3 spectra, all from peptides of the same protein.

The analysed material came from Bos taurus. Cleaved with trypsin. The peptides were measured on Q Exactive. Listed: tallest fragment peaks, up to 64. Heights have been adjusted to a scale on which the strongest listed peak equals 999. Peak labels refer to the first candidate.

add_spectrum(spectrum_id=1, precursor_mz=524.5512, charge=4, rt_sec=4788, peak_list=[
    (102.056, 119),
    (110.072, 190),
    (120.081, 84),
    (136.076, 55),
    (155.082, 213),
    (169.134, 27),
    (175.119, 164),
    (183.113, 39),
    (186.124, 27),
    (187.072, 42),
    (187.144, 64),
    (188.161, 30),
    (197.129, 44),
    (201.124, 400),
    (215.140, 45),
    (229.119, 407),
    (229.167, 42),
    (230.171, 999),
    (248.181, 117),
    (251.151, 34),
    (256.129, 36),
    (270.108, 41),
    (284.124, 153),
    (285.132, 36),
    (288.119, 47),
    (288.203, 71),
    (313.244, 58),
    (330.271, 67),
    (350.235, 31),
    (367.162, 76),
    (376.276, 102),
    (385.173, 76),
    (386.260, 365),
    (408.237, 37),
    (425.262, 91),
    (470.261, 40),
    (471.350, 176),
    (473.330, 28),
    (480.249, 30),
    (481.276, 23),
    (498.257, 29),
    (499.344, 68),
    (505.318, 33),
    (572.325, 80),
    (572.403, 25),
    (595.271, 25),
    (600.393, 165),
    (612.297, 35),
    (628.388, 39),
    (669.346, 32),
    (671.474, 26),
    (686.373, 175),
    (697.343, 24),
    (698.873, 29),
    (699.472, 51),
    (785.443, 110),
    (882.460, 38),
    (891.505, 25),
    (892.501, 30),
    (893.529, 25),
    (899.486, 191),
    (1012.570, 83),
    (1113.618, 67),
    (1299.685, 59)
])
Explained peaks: 102.056 imm(E) | 110.072 imm(H) | 120.081 imm(F) | 175.119 y1 | 201.124 a2 | 229.119 b2 | 230.171 cleaved tag | 270.108 GET-H2O internal | 284.124 PGE internal | 288.119 GET internal | 288.203 y2 | 350.235 b4++ | 385.173 PGET internal | 408.237 y3-NH3 | 425.262 y3 | 498.257 PGETL internal | 572.325 y4 | 600.393 ELK[TMT6plex] internal | 612.297 PGETLN internal | 669.346 y5-NH3 | 686.373 y5 | 698.873 y12++ | 785.443 y6 | 882.460 y7-NH3 | 899.486 y7 | 1012.570 y8 | 1113.618 y9 | 1299.685 y11
Matches: {"VELK[TMT6plex]PGETLNVNFHLR": "99%"}

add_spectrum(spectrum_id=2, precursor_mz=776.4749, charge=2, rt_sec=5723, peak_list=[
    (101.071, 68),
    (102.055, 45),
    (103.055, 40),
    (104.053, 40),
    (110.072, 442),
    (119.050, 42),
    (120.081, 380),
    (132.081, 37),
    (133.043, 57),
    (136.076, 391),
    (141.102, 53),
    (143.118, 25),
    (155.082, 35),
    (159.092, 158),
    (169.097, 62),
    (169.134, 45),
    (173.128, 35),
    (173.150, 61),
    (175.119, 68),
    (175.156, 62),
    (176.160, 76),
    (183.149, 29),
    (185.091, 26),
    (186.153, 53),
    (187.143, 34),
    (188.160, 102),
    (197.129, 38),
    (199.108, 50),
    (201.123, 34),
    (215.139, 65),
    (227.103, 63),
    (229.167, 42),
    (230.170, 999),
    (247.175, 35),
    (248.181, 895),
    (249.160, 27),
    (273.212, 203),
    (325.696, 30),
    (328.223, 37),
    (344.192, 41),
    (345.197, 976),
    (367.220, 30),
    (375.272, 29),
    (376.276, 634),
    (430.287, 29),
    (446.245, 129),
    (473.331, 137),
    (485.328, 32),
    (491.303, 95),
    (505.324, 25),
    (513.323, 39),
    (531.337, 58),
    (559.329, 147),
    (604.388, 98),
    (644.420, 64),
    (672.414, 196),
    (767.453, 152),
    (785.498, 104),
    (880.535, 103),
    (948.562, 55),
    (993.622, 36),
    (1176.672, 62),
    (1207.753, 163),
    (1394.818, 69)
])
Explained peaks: 136.076 imm(Y) | 187.143 TL-CO internal | 197.129 TL-H2O internal | 215.139 TL internal | 230.170 cleaved tag | 328.223 TLI internal | 345.197 b1 | 376.276 y1 | 446.245 b2 | 491.303 y2 | 531.337 a3 | 559.329 b3 | 604.388 y3 | 644.420 a4 | 672.414 b4 | 767.453 y4 | 785.498 b5 | 880.535 y5 | 948.562 b6 | 993.622 y6 | 1176.672 b8 | 1207.753 y8
Matches: {"[TMT6plex]-N[Deamidated]TLIIYLDK[TMT6plex]": "99%"}

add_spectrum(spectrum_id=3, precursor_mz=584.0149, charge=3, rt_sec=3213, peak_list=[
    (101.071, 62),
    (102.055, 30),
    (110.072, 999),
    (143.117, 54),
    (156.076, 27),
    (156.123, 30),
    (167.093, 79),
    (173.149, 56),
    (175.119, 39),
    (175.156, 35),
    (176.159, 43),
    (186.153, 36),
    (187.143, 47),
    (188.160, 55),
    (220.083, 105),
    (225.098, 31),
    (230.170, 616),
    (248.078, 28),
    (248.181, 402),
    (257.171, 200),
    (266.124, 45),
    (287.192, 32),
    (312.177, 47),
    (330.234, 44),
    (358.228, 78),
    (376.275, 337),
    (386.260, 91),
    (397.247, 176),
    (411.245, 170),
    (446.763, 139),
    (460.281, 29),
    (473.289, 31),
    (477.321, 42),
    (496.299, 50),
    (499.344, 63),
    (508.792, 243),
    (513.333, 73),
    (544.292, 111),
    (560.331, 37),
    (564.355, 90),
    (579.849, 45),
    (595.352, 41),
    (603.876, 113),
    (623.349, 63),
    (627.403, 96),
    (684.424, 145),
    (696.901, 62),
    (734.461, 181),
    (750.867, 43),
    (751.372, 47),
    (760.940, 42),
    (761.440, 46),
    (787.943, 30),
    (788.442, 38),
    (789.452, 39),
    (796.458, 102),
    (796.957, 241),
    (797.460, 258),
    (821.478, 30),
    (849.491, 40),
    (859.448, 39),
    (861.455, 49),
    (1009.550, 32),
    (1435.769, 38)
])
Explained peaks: 101.071 imm(Q) | 230.170 cleaved tag | 330.234 a1 | 358.228 b1 | 376.275 y1 | 477.321 y2 | 508.792 b5++ | 544.292 b3 | 564.355 y3 | 603.876 y7++ | 696.901 y9++ | 734.461 y5 | 849.491 y6
Matches: {"[TMT6plex]-QADK[TMT6plex]N[Deamidated]GISTK[TMT6plex]": "99%"}

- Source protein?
  Complement C3 (C3, Q2UVX4).